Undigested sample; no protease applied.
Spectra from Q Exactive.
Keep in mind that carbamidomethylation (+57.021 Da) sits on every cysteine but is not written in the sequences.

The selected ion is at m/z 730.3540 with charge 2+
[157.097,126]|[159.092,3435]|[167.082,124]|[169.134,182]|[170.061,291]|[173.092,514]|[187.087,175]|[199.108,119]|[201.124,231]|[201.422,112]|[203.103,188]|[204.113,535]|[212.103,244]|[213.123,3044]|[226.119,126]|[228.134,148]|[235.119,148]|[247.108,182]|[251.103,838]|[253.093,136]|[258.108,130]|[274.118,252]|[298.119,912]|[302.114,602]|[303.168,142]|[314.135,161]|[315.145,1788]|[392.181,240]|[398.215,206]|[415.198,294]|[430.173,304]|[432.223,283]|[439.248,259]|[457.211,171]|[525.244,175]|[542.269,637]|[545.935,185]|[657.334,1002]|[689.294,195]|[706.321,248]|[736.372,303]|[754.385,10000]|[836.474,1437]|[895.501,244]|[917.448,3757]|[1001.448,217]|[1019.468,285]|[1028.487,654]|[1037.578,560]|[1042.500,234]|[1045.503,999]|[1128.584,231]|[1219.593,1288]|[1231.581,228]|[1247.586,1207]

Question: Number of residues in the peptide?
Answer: Residue count: 13.

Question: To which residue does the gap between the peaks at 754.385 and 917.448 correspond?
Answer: The spacing comes out at 163.063. That corresponds to tyrosine (Y), residue mass 163.063.

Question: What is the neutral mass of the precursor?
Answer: First m/z − 1.00728, then × 2: 1458.693 Da.

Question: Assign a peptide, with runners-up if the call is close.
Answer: LDWQYPGSRGSPP
Assignment confidence: firm

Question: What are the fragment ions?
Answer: 213.12 (y2), 657.33 (y7), 754.39 (y8), 917.45 (y9), 1045.50 (y10), 1231.58 (y11), 415.20 (b3), 706.32 (b5), 1247.59 (b11), 736.37 (y8-H2O), 1028.49 (y10-NH3), 525.24 (b4-H2O), 689.29 (b5-NH3), 201.12 (a2), 1219.59 (a11), 274.12 (int(DW-CO)), 302.11 (int(DW)), 315.15 (int(WQ)), 398.22 (int(PGSR)), 430.17 (int(DWQ)), 542.27 (int(PGSRGS)), 159.09 (imm(W))

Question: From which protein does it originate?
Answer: Chitinase-like protein 3 (Chil3, O35744, Mus musculus), residues 137 to 149; it is shared, with other genes numbering 1.

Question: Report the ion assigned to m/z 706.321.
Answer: That's b5 at m/z 706.321, in other words the first 5 residues (LDWQY), charge 1+.